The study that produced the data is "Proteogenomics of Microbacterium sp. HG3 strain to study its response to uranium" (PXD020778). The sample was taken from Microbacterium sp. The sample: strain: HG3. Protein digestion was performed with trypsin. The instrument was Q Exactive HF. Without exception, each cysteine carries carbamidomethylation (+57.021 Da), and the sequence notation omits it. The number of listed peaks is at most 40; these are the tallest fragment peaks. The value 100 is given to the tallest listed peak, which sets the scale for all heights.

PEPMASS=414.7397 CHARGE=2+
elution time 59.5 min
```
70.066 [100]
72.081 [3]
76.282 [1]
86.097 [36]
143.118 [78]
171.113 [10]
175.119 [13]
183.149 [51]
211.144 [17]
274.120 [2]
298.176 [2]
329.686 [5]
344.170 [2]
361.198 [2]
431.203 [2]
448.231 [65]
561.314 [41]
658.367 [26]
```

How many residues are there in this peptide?
It contains 7 residues.

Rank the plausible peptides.
GLPLSWR
ID confidence: 99%

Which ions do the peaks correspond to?
P immonium (70.066); L/I immonium (86.097); a2 (143.118); b2 (171.113); y1 (175.119); internal LP-CO (183.149); internal LP (211.144); internal SW (274.120); internal PLS (298.176); y5^2 (329.686); y2-NH3 (344.170); y2 (361.198); y3-NH3 (431.203); y3 (448.231); y4 (561.314); y5 (658.367)